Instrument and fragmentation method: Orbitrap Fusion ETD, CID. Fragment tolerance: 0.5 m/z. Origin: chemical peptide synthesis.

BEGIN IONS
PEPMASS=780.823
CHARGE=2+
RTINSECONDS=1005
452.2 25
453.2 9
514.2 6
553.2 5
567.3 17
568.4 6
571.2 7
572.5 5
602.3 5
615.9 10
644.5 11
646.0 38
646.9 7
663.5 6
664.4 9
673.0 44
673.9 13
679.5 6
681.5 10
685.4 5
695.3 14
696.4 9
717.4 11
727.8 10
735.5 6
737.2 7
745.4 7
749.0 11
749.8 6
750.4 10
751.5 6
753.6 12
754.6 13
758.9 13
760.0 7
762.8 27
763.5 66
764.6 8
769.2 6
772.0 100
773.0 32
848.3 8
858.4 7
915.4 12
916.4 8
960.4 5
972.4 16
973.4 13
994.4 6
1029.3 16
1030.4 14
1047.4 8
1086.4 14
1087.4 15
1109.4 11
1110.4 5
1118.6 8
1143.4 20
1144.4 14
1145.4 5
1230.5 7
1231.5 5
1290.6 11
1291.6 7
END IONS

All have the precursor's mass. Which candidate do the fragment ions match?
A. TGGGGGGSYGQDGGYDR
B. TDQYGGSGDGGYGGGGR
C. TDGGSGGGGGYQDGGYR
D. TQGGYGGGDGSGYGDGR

C fits best. Matched ions (b and y): 9 for A, 1 for B, 17 for C and 2 for D.

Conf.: secure, 99%
Fragment annotation: y4 452.2; y4 isotope 453.2; b7-H2O 514.2; y5 567.3; y5 isotope 568.4; b8-H2O 571.2; y13++ 615.9; y14++ 644.5; y15++ 673.0; y6 695.3; parent-H2O++ 772.0; b11-H2O 848.3; y7 858.4; y8 915.4; y8 isotope 916.4; y9 972.4; b12 994.4; y10 1029.3; y11 1086.4; b13 1109.4; b13 isotope 1110.4; y12 1143.4; y12 isotope 1144.4; y13 1230.5; y13 isotope 1231.5